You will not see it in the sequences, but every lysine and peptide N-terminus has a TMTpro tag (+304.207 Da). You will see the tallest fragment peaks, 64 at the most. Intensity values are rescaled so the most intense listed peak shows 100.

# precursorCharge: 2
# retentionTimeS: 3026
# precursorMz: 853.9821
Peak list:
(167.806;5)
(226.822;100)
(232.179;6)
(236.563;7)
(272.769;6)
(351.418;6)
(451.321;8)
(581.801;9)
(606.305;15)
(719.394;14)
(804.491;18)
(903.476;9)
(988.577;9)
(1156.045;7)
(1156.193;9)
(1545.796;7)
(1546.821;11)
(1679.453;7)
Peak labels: y1+ at 451.32, b3+ at 606.31, b4+ at 719.39, y4+ at 804.49, b6+ at 903.48, y6+ at 988.58
Peptide: DADLPSPQQK
Estimated confidence: fairly confident
Modified residues: only the fixed ones
Calculated mass: 1705.9496 Da
Explained intensity: 29%
Cleavages seen: 4 of 9
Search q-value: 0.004
Measured neutral mass: 1705.950 Da

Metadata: Proteins were proteolysed with trypsin. The data come from Orbitrap Fusion Lumos.